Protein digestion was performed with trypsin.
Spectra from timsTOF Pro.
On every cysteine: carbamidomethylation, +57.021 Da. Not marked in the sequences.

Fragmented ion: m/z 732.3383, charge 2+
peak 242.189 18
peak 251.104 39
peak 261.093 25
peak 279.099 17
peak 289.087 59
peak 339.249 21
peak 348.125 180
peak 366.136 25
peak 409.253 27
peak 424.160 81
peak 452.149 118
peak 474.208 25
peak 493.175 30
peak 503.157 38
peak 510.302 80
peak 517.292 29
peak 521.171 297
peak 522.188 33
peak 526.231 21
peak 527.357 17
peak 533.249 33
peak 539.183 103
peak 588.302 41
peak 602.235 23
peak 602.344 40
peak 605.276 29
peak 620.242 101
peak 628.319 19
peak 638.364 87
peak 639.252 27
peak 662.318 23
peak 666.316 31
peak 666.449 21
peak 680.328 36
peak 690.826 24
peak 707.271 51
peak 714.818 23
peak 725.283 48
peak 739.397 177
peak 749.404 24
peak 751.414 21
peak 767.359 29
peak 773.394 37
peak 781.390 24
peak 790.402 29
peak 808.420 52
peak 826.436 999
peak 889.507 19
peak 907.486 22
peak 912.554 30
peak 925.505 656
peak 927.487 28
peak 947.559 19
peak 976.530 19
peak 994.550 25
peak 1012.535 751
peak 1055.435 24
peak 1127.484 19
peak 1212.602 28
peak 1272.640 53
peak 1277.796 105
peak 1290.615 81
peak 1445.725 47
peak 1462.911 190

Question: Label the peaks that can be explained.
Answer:
| m/z | ion |
|---|---|
| 251.104 | internal YS |
| 261.093 | a2 |
| 279.099 | internal DY |
| 289.087 | b2 |
| 424.160 | a3 |
| 452.149 | b3 |
| 510.302 | y4 |
| 521.171 | b4-H2O |
| 539.183 | b4 |
| 588.302 | y10^2+ |
| 620.242 | b5-H2O |
| 707.271 | b6-H2O |
| 725.283 | b6 |
| 739.397 | y6 |
| 808.420 | y7-H2O |
| 826.436 | y7 |
| 907.486 | y8-H2O |
| 925.505 | y8 |
| 1012.535 | y9 |
| 1055.435 | b9 |
| 1290.615 | y11 |

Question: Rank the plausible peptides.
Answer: {"[Acetyl]-MDYSVSTQTYVK": "near certain, 99%"}